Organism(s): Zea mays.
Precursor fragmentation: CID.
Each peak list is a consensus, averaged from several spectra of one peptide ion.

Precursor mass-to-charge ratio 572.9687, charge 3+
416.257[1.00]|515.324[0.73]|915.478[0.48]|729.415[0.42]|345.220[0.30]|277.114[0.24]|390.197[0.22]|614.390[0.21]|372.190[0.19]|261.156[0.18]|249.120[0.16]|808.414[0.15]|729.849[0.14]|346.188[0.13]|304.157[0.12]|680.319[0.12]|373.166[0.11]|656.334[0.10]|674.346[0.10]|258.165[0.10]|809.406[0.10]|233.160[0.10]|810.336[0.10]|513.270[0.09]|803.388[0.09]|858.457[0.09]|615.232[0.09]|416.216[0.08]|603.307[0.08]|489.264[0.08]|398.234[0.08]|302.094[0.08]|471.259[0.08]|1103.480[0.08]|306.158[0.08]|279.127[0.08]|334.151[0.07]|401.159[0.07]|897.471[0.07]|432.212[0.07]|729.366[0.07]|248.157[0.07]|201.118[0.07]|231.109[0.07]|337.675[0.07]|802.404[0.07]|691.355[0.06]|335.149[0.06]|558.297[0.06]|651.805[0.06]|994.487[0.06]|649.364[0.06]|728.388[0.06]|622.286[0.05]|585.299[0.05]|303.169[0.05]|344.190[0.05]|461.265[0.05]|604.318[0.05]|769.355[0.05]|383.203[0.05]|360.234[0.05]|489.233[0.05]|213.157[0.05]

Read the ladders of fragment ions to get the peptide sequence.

Precursor m/z 572.9687, charge 3+, neutral mass 1715.884 Da.

y fragments, read from the C-terminus, starting with one water and one proton (19.018):
y(n) 345.220: +326.202 = a gap of unknown composition
y(n) 416.257: +71.037 = A
y(n) 515.324: +99.067 = V
y(n) 614.390: +99.066 = V
y(n) 729.415: +115.025 = D
y(n) 858.457: +129.042 = E
y(n) 915.478: +57.021 = G
MH+ - last y ion: 801.41 = a gap of unknown composition

The b ladder begins at 1.007 (a proton) and is read from the N-terminus:
b2 277.114: +276.107 = perhaps E + F (order unknown)
b3 390.197: +113.083 = L/I
b4 489.264: +99.067 = V
b5 603.307: +114.043 = N
b6 674.346: +71.039 = A
b7 802.404: +128.058 = Q
b(n) 1103.480: +301.076 = a gap of unknown composition

These singly charged ions give only part of the sequence: (276.107 Da)LVNAQGEDVVA(326.202 Da). L stands for leucine or isoleucine, which have the same mass.

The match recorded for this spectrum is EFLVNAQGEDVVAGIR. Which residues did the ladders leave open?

Gap 276.107 -> EF (276.111)
Gap 326.202 -> GIR (326.207)
Peptide mass: 1715.884 Da (calculated).

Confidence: near certain
Fragment matches:
345.220: y3
416.257: y4
515.324: y5
258.165: y5 2+
614.390: y6
729.415: y7
858.457: y8
915.478: y9
277.114: b2
390.197: b3
489.264: b4
603.307: b5
674.346: b6
802.404: b7
1103.480: b10
897.471: y9-H2O
513.270: y10-H2O 2+
372.190: b3-H2O
471.259: b4-H2O
585.299: b5-H2O
656.334: b6-H2O
249.120: a2
461.265: a4
213.157: int. LV
233.160: int. FL-CO
261.156: int. FL
302.094: int. GED
398.234: int. LVNA
401.159: int. GEDV
604.318: b5 13C